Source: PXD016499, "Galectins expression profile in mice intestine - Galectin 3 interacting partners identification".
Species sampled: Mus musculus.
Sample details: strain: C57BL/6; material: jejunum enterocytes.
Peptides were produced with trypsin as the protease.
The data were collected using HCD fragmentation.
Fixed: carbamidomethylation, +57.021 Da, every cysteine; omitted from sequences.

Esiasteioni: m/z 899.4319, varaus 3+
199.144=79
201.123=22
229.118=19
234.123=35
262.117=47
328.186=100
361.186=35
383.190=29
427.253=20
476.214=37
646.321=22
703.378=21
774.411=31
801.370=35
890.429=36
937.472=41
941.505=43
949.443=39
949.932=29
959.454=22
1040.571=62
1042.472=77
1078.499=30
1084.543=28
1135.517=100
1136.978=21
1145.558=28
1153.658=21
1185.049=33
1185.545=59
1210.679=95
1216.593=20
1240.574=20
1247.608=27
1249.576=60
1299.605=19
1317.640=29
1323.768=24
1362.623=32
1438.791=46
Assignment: VVEVWWDEYKDYFYASRPESK
Match confidence: good
Modifications: none | Monoisotopic mass: 2695.2595 Da | Precursor mass error: +5.3 ppm | Share of listed intensity explained: 51% | From protein: N-acetylgalactosaminyltransferase 7 (Galnt7, Q80VA0) | Precursor neutral mass: 2695.274 Da | Order not shown by the fragments: D7-K10, S16-K21
Fragment ions: 199.144 (b(2)); 201.123 (int. VE-CO); 229.118 (int. VE); 328.186 (b(3)); 427.253 (b(4)); 703.378 (y(6)); 774.411 (y(7)); 937.472 (y(8)); 949.443 (y(15)++); 1042.472 (y(16)++); 1084.543 (y(9)); 1135.517 (y(17)++); 1185.049 (y(18)++); 1185.545 (y(18)++ isotope); 1240.574 (y(19)-H2O++); 1247.608 (y(10)); 1249.576 (y(19)++); 1362.623 (y(11))
Probably mixed in: NFVDIGIVTSIEINHK/2 at m/z 899.99, with 262.117 (b(2)); 361.186 (b(3)); 476.214 (b(4)); 646.321 (b(6)); 941.505 (y(8)); 1040.571 (y(9)); 1153.658 (y(10)); 1210.679 (y(11)); 1323.768 (y(12)); 1438.791 (y(13))